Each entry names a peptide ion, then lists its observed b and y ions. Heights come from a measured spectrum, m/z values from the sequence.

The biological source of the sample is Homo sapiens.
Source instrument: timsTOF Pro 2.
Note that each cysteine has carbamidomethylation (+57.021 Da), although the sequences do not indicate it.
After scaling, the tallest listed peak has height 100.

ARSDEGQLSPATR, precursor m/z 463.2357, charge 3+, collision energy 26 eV
315.1775   63 (b3)
347.2037   41 (y3)
430.2045   52 (b4)
444.2565   100 (y4)
531.2885   58 (y5)
559.2471   55 (b5)
616.2686   38 (b6)
644.3726   75 (y6)
744.3271   46 (b7)
857.4112   42 (b8)

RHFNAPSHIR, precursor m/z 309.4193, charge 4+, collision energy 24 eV
278.1429   86 (b4 2+)
288.2030   73 (y2)
294.1673   100 (b2)
425.2619   91 (y3)
441.2357   62 (b3)
471.2512   45 (y8 2+)
512.2939   54 (y4)
555.2786   65 (b4)
609.3467   51 (y5)
626.3157   53 (b5)
680.3839   51 (y6)
794.4268   33 (y7)

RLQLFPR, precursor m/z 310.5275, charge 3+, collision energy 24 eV
272.1717   79 (y2)
398.2510   77 (b3)
419.2401   100 (y3)
511.3351   41 (b4)
532.3242   63 (y4)

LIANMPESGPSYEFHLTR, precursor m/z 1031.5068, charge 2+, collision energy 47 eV
276.1666   38 (y2)
412.2554   100 (b4)
543.2960   62 (b5)
640.3487   27 (b6)
673.3780   50 (y5)
769.3913   50 (b7)
913.4448   25 (b9)
965.4839   31 (y7)
1149.5687   15 (y9)
1206.5902   51 (y10)
1260.5929   43 (b12)
1389.6355   33 (b13)
1519.7175   34 (y13)

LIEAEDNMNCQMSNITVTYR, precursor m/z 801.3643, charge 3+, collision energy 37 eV
338.1823   38 (y2)
356.2180   32 (b3)
427.2551   39 (b4)
433.7402   5 (y7 2+)
439.2299   23 (y3)
477.2562   28 (y8 2+)
538.2984   39 (y4)
556.2977   47 (b5)
606.8057   56 (y10 2+)
639.3461   100 (y5)
671.3246   29 (b6)
686.8210   61 (y11 2+)
743.8425   38 (y12 2+)
752.4301   36 (y6)
785.3676   31 (b7)
809.3627   43 (y13 2+)
866.4730   40 (y7)
916.4081   39 (b8)
923.8976   52 (y15 2+)
953.5051   89 (y8)
988.4189   28 (y16 2+)
1030.4509   39 (b9)
1084.5455   48 (y9)
1088.4589   20 (y18 2+)
1190.4817   21 (b10)
1212.6041   10 (y10)
1318.5402   31 (b11)
1449.5807   22 (b12)
1486.6777   21 (y12)
1650.6556   5 (b14)

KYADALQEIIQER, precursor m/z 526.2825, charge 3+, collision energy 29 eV
304.1616   19 (y2)
363.2027   27 (b3)
432.2201   47 (y3)
478.2296   18 (b4)
545.3042   100 (y4)
549.2667   67 (b5)
658.3882   13 (y5)
662.3508   39 (b6)
787.4308   69 (y6)
790.4094   54 (b7)
915.4894   27 (y7)
919.4520   23 (b8)
1032.5360   10 (b9)
1145.6201   8 (b10)

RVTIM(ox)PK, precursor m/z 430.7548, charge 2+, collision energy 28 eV
244.1656   39 (y2)
357.2245   52 (b3)
391.2010   19 (y3)
470.3085   100 (b4)
605.3327   20 (y5)
617.3439   26 (b5)

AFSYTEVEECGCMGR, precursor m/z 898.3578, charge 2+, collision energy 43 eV
306.1448   63 (b3)
469.2082   46 (b4)
523.2115   59 (y4)
570.2559   32 (b5)
580.2330   25 (y5)
699.2985   45 (b6)
740.2637   31 (y6)
798.3668   46 (b7)
869.3063   100 (y7)
927.4094   34 (b8)
998.3489   69 (y8)
1056.4520   31 (b9)
1097.4172   28 (y9)
1216.4827   19 (b10)
1226.4598   32 (y10)
1327.5076   44 (y11)
1490.5709   47 (y12)
1564.5753   18 (b13)
1577.6029   29 (y13)
1621.5968   31 (b14)

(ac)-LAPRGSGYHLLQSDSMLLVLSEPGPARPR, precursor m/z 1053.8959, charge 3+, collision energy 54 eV
483.7594   61 (y9 2+)
540.3015   39 (y10 2+)
604.3328   100 (b11 2+)
869.4694   30 (y16 2+)
879.4796   26 (y8)
966.5115   23 (y9)
977.0148   30 (y18 2+)
1097.5881   13 (b20 2+)
1207.6582   20 (b11)
1312.1866   3 (y24 2+)
1624.8077   3 (b15)

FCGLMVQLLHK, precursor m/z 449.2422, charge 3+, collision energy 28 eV
284.1717   77 (y2)
308.1064   72 (b2)
319.7029   51 (y5 2+)
365.1278   63 (b3)
397.2558   57 (y3)
478.2119   100 (b4)
510.3398   35 (y4)
609.2524   26 (b5)
638.3984   30 (y5)
737.4669   64 (y6)
868.5073   20 (y7)
981.5914   49 (y8)
1038.6128   28 (y9)

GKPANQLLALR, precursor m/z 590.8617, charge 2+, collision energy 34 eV
354.2136   24 (b4)
359.2401   26 (y3)
472.3242   43 (y4)
585.4083   27 (y5)
709.3992   37 (b7)
713.4669   22 (y6)
822.4832   25 (b8)
827.5098   27 (y7)
898.5469   30 (y8)
995.5997   100 (y9)

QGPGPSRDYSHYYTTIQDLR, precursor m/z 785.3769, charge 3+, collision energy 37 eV
288.2030   91 (y2)
403.2299   59 (y3)
531.2885   61 (y4)
591.7679   50 (b11 2+)
644.3726   37 (y5)
655.3304   91 (y10 2+)
745.4203   43 (y6)
780.3781   93 (y12 2+)
805.3552   100 (b14 2+)
846.4680   60 (y7)
1009.5313   49 (y8)
1036.4952   65 (y17 2+)
1045.4697   46 (b10)
1085.0216   42 (y18 2+)
1113.5323   33 (y19 2+)
1182.5287   30 (b11)
1345.5920   64 (b12)

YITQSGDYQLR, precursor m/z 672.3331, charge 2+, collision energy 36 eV
277.1547   71 (b2)
378.2024   27 (b3)
416.2616   28 (y3)
579.3250   23 (y4)
593.2930   34 (b5)
694.3519   18 (y5)
751.3734   48 (y6)
765.3414   9 (b7)
838.4053   76 (y7)
928.4047   56 (b8)
966.4639   100 (y8)
1056.4633   16 (b9)
1067.5116   38 (y9)
1180.5957   15 (y10)

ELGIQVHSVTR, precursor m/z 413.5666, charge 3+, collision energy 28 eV
276.1666   26 (y2)
300.1554   28 (b3)
300.1666   26 (y5 2+)
349.7008   27 (y6 2+)
375.2350   17 (y3)
389.2163   23 (b7 2+)
413.7301   24 (y7 2+)
462.2671   22 (y4)
470.2722   19 (y8 2+)
498.7829   16 (y9 2+)
599.3260   100 (y5)
698.3944   67 (y6)
826.4530   58 (y7)